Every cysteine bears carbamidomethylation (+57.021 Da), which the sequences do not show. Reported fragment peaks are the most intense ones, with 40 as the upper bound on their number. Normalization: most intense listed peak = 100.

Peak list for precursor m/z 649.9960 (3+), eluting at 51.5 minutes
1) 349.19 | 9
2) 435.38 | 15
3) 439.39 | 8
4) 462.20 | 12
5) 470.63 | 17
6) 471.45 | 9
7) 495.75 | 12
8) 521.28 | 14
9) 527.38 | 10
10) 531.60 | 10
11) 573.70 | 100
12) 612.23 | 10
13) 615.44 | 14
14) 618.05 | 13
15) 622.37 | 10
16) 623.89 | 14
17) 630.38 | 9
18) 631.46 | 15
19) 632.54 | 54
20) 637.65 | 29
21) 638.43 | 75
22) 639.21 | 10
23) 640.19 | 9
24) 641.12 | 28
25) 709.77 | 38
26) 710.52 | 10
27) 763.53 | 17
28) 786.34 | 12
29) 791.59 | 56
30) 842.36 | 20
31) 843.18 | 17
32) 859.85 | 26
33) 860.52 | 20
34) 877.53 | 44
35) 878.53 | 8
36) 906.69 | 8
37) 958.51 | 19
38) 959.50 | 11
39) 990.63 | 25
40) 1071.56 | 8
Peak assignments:
349.19 b3-H2O
435.38 b8-H2O++
439.39 y7++
495.75 y8++
521.28 y4
527.38 b10-H2O++
531.60 y9++
573.70 y15+++
612.23 y16+++
709.77 y13++
763.53 y6
786.34 b7
791.59 y14++
859.85 y15++
877.53 y7
878.53 y7 isotope
958.51 b9
959.50 b9 isotope
990.63 y8
1071.56 b10
Proposed peptide: NDHYGAQTALNLEETK[Label:13C(6)15N(2)]K[Label:13C(6)15N(2)], 99%
Chemical formula: C70[13C]12H130N20[15N]4O30 | Calculated monoisotopic mass: 1946.9669 Da | Mass error: -0.4 ppm | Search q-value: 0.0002

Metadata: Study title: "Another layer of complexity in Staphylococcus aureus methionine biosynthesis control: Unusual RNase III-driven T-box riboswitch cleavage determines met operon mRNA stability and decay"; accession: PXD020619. This sample is of Staphylococcus aureus subsp. aureus str. Newman origin. Protease: trypsin. Fragmentation | CID. MS2 resolution: low (0.5 m/z tolerance).